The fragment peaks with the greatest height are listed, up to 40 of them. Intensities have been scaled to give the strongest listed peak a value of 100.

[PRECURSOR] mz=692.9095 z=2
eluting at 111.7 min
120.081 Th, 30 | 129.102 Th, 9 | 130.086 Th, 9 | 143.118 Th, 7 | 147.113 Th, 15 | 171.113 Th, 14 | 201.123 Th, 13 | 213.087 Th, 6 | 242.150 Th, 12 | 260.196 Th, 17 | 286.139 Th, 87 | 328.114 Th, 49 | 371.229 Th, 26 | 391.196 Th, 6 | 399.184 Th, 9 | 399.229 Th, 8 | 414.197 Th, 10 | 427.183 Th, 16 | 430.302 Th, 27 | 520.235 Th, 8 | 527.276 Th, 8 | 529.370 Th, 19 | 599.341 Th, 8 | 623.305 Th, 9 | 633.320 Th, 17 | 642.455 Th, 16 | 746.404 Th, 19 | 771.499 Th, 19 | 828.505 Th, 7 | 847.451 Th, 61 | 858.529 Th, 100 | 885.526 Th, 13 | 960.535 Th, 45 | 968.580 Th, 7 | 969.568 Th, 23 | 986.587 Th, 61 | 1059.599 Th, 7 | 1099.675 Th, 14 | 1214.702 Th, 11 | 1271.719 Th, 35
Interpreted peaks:
147.113: y(1)
260.196: y(2)
430.302: y(4)
529.370: y(5)
642.455: y(6)
771.499: y(7)
858.529: y(8)
986.587: y(9)
1099.675: y(10)
1214.702: y(11)
1271.719: y(12)
171.113: b(2)
286.139: b(3)
129.102: y(1)-H2O
130.086: y(1)-NH3
968.580: y(9)-H2O
969.568: y(9)-NH3
599.341: y(11)-NH3 2+
143.118: a(2)
242.150: internal LQ
414.197: internal GDLQ
Match: IGDLQSEIVGLLK 99%
PTMs: none; Elemental formula: C62H109N15O20; Mass error: +5.1 ppm; Backbone bonds with an ion: 11 of 12; Observed mass: 1383.804 Da

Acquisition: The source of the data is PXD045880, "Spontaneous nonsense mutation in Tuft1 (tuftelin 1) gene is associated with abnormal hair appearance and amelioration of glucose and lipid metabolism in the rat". Species: Rattus norvegicus. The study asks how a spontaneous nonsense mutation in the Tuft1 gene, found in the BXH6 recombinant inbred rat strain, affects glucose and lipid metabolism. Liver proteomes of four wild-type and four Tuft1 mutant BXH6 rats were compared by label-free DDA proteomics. Recorded for this sample: strain: BXH6 recombinant inbred; material: liver; genotype: wild type. Proteins were cut into peptides with trypsin. Data were collected with HCD fragmentation on Orbitrap Exploris 480.